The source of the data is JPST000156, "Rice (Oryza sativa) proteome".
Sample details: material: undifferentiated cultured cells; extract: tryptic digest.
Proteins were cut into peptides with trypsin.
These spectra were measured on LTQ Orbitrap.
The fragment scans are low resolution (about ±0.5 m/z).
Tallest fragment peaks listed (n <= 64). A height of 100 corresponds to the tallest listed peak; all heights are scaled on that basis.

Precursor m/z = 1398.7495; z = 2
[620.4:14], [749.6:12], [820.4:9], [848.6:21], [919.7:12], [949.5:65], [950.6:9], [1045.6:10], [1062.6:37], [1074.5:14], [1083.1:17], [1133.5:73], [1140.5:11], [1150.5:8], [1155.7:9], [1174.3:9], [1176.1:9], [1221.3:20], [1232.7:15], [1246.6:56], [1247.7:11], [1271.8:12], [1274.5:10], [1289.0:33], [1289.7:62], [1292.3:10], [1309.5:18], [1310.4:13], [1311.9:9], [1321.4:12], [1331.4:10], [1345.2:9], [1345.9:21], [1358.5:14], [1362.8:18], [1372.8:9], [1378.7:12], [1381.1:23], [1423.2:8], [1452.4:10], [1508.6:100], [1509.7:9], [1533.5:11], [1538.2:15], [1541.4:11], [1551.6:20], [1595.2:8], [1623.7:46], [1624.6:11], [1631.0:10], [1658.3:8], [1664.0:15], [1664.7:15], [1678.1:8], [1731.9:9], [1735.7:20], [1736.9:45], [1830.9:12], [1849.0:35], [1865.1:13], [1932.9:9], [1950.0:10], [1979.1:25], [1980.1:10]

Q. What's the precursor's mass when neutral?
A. A neutral mass of 2795.484 Da follows from (m/z − 1.00728) × 2.

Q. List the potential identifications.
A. YGLLADGQNKLDYVLALTVENFLAR
How sure: secure, 99%
Other possibilities: none in contention

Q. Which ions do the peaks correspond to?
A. 620.4: y5, 749.6: y6, 848.6: y7, 949.5: y8, 950.6: y8 isotope, 1062.6: y9, 1133.5: y10, 1155.7: b11-H2O, 1246.6: y11, 1247.7: y11 isotope, 1289.0: y23 2+, 1311.9: b24 2+, 1345.9: y12, 1508.6: y13, 1509.7: y13 isotope, 1623.7: y14, 1624.6: y14 isotope, 1664.0: b15, 1736.9: y15, 1830.9: b17-NH3, 1865.1: y16, 1979.1: y17, 1980.1: y17 isotope

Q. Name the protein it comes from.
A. 30S ribosomal protein S4, chloroplastic (Os11g0602500, A0A0P0Y445), residues 99 to 123; the same sequence is also encoded elsewhere (other genes: 3).

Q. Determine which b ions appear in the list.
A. b15 and b24.